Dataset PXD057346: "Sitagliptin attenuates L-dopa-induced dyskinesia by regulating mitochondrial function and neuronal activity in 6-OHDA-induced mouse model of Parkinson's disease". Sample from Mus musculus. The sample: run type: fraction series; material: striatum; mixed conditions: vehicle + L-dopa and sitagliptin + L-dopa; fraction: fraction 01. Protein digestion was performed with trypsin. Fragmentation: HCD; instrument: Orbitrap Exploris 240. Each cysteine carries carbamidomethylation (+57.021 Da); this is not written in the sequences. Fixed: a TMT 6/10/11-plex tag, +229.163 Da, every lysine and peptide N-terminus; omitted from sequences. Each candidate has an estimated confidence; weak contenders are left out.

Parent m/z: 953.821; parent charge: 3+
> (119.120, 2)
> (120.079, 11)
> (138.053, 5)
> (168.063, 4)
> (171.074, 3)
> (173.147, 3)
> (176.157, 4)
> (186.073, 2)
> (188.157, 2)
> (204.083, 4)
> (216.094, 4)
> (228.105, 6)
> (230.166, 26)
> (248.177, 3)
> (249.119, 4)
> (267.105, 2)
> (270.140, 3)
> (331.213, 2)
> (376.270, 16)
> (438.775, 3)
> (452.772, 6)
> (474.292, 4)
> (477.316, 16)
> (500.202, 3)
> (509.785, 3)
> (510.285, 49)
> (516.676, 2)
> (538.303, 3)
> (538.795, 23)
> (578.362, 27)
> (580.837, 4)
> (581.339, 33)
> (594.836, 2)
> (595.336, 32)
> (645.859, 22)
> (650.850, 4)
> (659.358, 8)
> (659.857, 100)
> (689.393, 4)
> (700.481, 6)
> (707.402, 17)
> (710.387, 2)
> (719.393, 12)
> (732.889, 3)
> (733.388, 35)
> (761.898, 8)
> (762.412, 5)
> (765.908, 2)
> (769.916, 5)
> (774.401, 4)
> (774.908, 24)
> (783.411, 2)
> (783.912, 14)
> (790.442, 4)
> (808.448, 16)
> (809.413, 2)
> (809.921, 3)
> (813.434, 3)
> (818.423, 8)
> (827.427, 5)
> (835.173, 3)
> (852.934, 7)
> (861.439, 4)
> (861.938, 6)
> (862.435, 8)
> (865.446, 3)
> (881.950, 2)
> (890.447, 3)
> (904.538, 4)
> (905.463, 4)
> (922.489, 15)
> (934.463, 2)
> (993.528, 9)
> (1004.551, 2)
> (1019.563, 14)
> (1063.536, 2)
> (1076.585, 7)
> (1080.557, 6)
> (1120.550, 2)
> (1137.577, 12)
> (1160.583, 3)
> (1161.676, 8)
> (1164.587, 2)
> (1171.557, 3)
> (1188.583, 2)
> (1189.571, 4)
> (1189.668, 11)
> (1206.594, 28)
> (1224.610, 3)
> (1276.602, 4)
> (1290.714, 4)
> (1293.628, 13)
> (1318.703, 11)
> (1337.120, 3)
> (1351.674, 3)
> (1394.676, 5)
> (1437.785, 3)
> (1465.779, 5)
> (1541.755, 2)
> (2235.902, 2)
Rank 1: not identified
Precursor neutral mass: 2858.441 Da